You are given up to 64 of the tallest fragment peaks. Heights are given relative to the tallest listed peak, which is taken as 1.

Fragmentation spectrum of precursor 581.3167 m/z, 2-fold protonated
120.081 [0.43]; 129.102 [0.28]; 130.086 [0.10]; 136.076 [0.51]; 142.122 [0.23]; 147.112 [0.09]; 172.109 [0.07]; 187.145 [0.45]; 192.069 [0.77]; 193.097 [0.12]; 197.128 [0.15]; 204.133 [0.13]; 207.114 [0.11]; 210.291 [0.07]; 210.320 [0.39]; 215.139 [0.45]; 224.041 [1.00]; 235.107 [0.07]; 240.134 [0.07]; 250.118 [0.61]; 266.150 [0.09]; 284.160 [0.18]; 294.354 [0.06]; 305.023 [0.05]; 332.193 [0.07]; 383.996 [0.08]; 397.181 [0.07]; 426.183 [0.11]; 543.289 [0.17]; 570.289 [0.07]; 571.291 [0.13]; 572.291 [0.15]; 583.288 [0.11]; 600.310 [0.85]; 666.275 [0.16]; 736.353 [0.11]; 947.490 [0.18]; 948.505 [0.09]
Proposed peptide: ITSFIGPNGAGK
How sure: very high
Mods: none | Formula: C52H84N14O16 | Monoisotopic mass: 1160.6190 Da | Explained intensity: 42% | Bond coverage: 6 of 11 | Protein: Petrobactin import ATP-binding protein YclP (yclP, P94420) | Location: 29-40 | Residues whose order the peaks leave open: I1-T2, S3-I5, P7-N8, G9-A10
Marked peaks:
147.112 y1
204.133 y2
332.193 y4
543.289 y6
600.310 y7
947.490 y10
215.139 b2
129.102 y1-H2O
130.086 y1-NH3
583.288 y7-NH3
197.128 b2-H2O
284.160 b3-H2O
187.145 a2
397.181 PNGAG internal
120.081 immonium F

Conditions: Source species: Bacillus subtilis subsp. subtilis str. 168. Recorded for this sample: strain: 168. The protein sample was treated with trypsin for digestion. Instrument = Q Exactive.